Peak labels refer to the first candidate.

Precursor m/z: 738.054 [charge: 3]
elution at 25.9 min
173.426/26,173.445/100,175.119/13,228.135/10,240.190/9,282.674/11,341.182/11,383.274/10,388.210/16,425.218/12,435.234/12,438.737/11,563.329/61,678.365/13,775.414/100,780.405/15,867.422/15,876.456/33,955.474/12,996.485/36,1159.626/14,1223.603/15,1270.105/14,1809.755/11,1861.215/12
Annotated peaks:
- 175.119: y1 +R
- 435.234: y3 +PY
- 563.329: y4 +K
- 678.365: y5 +D
- 775.414: y6 +P
- 388.210: y6²⁺
- 876.456: y7 +T
- 438.737: y7²⁺
- 383.274: b3 +RIL
- 780.405: b6 +YSM(+15.99)
- 867.422: b7 +S
- 996.485: b8 +E
- 1223.603: b10 +LN
- 425.218: b7-H2O²⁺
- 228.135: internal LN
- 341.182: internal PDK
Possible peptides:
- RILYSM(+15.99)SELNLTPDKPYR (prob. 0.99)
Elemental formula: C98H158N26O30S
Calculated monoisotopic mass: 2211.1358 Da
Source protein: DNA gyrase subunit A (gyrA, Q18C90)
Order taken from the database: R1-L3, Y4-M6, L9-N10, P16-Y17

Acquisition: The sample originates from Clostridioides difficile 630. Bait RNAs coupled to adaptor-biotin streptavidin Dynabeads M-270; lysate applied, washed, eluted with LDS sample buffer; LC-MS/MS on Orbitrap Fusion. The sample: strain: 630; material: cell lysate; extract: RNA-bait pull-down eluate (streptavidin beads). The digesting enzyme was trypsin. Note that the data were acquired on Orbitrap Fusion with HCD fragmentation.